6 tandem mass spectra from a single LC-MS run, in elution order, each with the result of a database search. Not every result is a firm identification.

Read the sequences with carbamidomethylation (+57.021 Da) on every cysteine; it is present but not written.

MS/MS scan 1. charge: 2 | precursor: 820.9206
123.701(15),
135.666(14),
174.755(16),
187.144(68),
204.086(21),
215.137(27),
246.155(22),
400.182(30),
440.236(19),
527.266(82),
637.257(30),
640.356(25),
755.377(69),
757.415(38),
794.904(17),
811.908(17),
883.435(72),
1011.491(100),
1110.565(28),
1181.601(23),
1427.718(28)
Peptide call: no reliable match
Precursor neutral mass: 1639.827 Da

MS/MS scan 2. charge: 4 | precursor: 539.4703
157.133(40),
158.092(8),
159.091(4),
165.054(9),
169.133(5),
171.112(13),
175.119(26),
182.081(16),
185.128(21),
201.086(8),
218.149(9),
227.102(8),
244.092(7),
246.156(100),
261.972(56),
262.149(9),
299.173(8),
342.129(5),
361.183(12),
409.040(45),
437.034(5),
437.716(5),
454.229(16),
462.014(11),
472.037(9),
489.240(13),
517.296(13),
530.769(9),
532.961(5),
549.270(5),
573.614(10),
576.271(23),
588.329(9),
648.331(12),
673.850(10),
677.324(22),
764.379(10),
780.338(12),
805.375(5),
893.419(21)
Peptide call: unknown
Precursor neutral mass: 2153.852 Da

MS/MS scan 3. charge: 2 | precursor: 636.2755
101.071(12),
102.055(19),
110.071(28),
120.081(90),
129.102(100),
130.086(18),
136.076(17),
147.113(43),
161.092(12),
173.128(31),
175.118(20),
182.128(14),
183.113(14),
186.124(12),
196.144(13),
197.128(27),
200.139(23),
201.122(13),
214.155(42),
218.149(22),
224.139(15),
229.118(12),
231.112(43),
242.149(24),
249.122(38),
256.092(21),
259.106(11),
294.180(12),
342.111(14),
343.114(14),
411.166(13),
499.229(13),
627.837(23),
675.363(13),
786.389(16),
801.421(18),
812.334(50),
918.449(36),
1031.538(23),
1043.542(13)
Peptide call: TGDAM[+15.9949]GMNMISK
How sure: very low, 30%
Alternative assignments: TGDAMGMNM[+15.9949]ISK [very low, 15%]; TGDAMGM[+15.9949]NMISK [very low, 10%]
Precursor neutral mass: 1270.536 Da
Fragment annotation for the first candidate: y1-18 at 129.102, y1-17 at 130.086, y1 at 147.113, b3-18 at 256.092

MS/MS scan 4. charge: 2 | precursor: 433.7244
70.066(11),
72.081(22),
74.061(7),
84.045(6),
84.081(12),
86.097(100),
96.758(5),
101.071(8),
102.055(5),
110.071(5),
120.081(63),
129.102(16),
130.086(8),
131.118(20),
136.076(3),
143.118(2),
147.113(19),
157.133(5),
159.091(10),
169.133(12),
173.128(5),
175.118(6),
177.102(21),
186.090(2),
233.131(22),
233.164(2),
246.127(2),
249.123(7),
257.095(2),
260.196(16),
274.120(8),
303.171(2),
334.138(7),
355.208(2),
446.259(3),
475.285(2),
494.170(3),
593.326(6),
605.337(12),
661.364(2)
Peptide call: LCFADIK
How sure: medium, 75%
Precursor neutral mass: 865.434 Da
Fragment annotation: immonium K-17 at 84.081, immonium L/I at 86.097, immonium F at 120.081, y1-18 at 129.102, y1-17 at 130.086, y1 at 147.113, a2 at 246.127, y2 at 260.196, b2 at 274.120, internal-FAD at 334.138, y4 at 446.259, internal-CFAD at 494.170, y5 at 593.326

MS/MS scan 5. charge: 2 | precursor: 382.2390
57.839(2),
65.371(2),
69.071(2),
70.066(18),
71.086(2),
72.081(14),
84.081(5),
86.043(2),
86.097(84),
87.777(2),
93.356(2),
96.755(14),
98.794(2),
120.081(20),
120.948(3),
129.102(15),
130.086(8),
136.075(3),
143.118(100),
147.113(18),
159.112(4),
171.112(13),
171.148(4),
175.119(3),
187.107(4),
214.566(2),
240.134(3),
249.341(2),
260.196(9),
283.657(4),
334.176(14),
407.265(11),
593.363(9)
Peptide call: LGSVFLK
How sure: low, 60%
Precursor neutral mass: 762.463 Da
Fragment annotation: immonium V at 72.081, immonium K-17 at 84.081, immonium L/I at 86.097, immonium F at 120.081, y1-18 at 129.102, y1-17 at 130.086, a2 at 143.118, y1 at 147.113, internal-SV-28 at 159.112, b2 at 171.112, internal-SV at 187.107, b3-18 at 240.134, y2 at 260.196, internal-SVF at 334.176, y3 at 407.265, y5 at 593.363

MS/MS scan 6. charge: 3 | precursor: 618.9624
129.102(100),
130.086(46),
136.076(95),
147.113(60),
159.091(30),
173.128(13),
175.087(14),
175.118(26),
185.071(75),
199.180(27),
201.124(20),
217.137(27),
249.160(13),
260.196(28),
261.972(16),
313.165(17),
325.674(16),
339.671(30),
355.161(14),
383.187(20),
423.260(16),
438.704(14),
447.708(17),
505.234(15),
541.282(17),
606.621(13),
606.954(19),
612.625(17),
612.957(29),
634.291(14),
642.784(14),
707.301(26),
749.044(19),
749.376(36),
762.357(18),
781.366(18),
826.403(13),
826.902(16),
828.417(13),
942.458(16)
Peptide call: none found
Precursor neutral mass: 1853.865 Da

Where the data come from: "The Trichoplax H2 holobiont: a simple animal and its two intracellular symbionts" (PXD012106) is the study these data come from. The sample was obtained from Trichoplax sp. H2. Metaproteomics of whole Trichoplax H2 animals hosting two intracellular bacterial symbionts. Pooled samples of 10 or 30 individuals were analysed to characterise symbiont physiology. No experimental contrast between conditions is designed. Sample details: material: whole animals. Peptides were generated by digestion with trypsin. Acquisition details: instrument Q Exactive, fragmentation HCD.